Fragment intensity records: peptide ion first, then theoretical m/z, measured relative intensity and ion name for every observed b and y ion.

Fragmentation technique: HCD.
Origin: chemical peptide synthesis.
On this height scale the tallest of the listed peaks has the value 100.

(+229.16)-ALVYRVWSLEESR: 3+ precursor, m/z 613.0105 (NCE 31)
175.12	16	y1
262.15	75	y2
301.21	6	b1
391.19	10	y3
414.29	4	b2
416.77	16	b5(2+)
453.72	2	y7(2+)
466.30	3	b6(2+)
513.36	12	b3
520.24	5	y4
559.34	4	b7(2+)
602.86	7	b8(2+)
633.32	5	y5
659.40	10	b9(2+)
676.42	3	b4
712.37	4	y11(2+)
720.35	14	y6
723.92	33	b10(2+)
768.91	6	y12(2+)
788.44	100	b11(2+)
831.96	14	b12(2+)
906.43	14	y7
1005.50	11	y8

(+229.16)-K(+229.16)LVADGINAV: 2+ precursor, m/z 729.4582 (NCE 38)
118.09	1	y1
189.12	4	y2
303.17	2	y3
493.33	100	b5(2+)
521.84	36	b6(2+)
578.38	18	b7(2+)
587.43	8	b1
635.40	45	b8(2+)
670.92	10	b9(2+)
700.51	7	b2
799.58	8	b3
870.62	7	b4
985.64	5	b5
1042.67	9	b6
1155.75	3	b7

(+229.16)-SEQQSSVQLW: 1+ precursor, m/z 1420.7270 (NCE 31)
205.10	1	y1
317.20	5	b1
446.24	14	b2
574.30	21	b3
702.36	34	b4
789.39	32	b5
876.43	58	b6
975.49	51	y8
1103.55	100	b8
1104.53	2	y9
1216.64	43	b9

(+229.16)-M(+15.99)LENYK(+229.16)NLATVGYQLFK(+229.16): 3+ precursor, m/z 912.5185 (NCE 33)
376.28	90	y1
377.21	14	b1
490.29	6	b2
523.34	77	y2
619.33	13	b3
627.35	16	b6(2+)
636.43	50	y3
684.37	22	b7(2+)
733.38	9	b4
740.92	38	b8(2+)
764.49	45	y4
776.43	60	b9(2+)
826.96	65	b10(2+)
876.49	62	b11(2+)
905.00	48	b12(2+)
920.56	16	y12(2+)
927.55	28	y5
984.57	100	y6
986.53	24	b13(2+)
1050.56	21	b14(2+)
1059.11	19	y14(2+)
1083.64	38	y7
1123.63	8	y15(2+)
1180.17	18	y16(2+)
1180.64	26	b16(2+)
1184.69	35	y8
1253.70	10	b6
1255.72	22	y9

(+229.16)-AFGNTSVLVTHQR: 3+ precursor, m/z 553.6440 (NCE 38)
175.12	27	y1
220.62	13	y3(2+)
271.15	17	y4(2+)
301.21	18	b1
303.18	19	y2
320.68	10	y5(2+)
426.76	3	y7(2+)
440.24	33	y3
448.28	28	b2
505.30	42	b3
541.28	100	y4
619.34	61	b4
640.35	95	y5
720.39	29	b5
753.44	97	y6
807.42	53	b6
852.51	27	y7
906.49	25	b7
939.54	10	y8
1019.57	6	b8
1040.58	1	y9

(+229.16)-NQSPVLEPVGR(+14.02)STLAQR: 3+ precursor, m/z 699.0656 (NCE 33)
175.12	34	y1
303.18	2	y2
344.21	14	b1
374.21	3	y3
451.76	1	y8(2+)
472.27	14	b2
487.30	2	y4
501.30	1	y9(2+)
549.82	100	y10(2+)
559.30	24	b3
588.35	3	y5
614.34	2	y11(2+)
670.89	2	y12(2+)
675.38	14	y6
710.91	5	b11(2+)
720.42	1	y13(2+)
754.43	3	b12(2+)
755.42	30	b5
768.95	16	y14(2+)
804.95	2	b13(2+)
812.46	11	y15(2+)
861.49	5	b14(2+)
868.51	11	b6
876.49	8	y16(2+)
897.01	9	b15(2+)
961.04	18	b16(2+)
997.55	30	b7

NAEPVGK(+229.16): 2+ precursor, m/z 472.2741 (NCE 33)
186.09	33	b2
315.13	30	b3
315.21	34	y4(2+)
376.28	6	y1
433.30	47	y2
532.37	15	y3
629.42	100	y4
758.46	3	y5

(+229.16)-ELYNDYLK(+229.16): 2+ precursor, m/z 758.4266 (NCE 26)
359.21	27	b1
376.28	28	y1
472.30	26	b2
489.36	13	y2
635.36	19	b3
652.42	90	y3
767.45	12	y4
864.43	100	b5
881.49	18	y5
1027.49	15	b6
1044.56	15	y6
1140.58	24	b7
1157.64	25	y7

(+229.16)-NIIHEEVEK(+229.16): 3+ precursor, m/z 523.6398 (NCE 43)
344.21	61	b1
354.22	37	b4(2+)
376.28	51	y1
418.75	18	b5(2+)
457.30	100	b2
483.27	11	b6(2+)
505.32	32	y2
570.38	76	b3
604.39	16	y3
733.43	12	y4
862.47	8	y5
999.53	1	y6

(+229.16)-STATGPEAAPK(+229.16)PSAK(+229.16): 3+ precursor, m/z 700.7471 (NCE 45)
317.20	32	b1
376.28	26	y1
418.25	41	b2
447.31	18	y2
489.29	44	b3
494.83	4	y5(2+)
534.34	15	y3
543.36	13	y6(2+)
578.88	3	y7(2+)
590.33	37	b4
614.39	3	y8(2+)
631.40	100	y4
647.36	59	b5
727.44	2	y10(2+)
735.42	2	b11(2+)
744.41	3	b6
873.45	31	b7
944.49	17	b8
988.66	2	y5
1015.53	9	b9
1085.71	5	y6
1156.75	1	y7

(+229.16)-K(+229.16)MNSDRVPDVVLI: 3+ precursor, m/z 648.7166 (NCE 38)
132.10	8	y1
245.19	17	y2
294.22	2	b1(2+)
359.74	1	b2(2+)
416.76	1	b3(2+)
517.79	8	b5(2+)
587.43	2	b1
595.84	7	b6(2+)
645.37	2	b7(2+)
751.41	100	b9(2+)
800.95	46	b10(2+)
850.48	33	b11(2+)
907.02	3	b12(2+)
910.57	1	y8
1034.57	3	b5

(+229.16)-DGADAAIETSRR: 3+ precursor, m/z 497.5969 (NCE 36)
166.11	2	y2(2+)
175.12	51	y1
209.63	3	y3(2+)
260.15	29	y4(2+)
324.67	7	y5(2+)
331.22	2	y2
345.20	6	b1
381.22	17	y6(2+)
402.22	10	b2
416.74	8	y7(2+)
418.25	6	y3
452.25	97	y8(2+)
473.26	12	b3
509.77	4	y9(2+)
519.30	16	y4
545.29	11	y10(2+)
573.80	25	y11(2+)
588.28	100	b4
648.34	19	y5
658.84	22	b11(2+)
659.32	81	b5
730.36	82	b6
761.43	5	y6
832.46	3	y7
843.44	9	b7
972.48	6	b8

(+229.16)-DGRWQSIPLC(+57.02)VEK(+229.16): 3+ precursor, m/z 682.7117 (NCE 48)
279.66	39	b3(2+)
345.20	41	b1
372.70	8	b4(2+)
376.28	100	y1
402.22	14	b2
436.73	27	b5(2+)
480.25	47	b6(2+)
505.32	60	y2
536.79	17	b7(2+)
558.32	14	b3
585.32	12	b8(2+)
604.39	26	y3
641.86	4	b9(2+)
744.40	14	b4
764.42	24	y4
872.46	4	b5
877.50	7	y5
959.49	10	b6
974.55	10	y6
1072.57	4	b7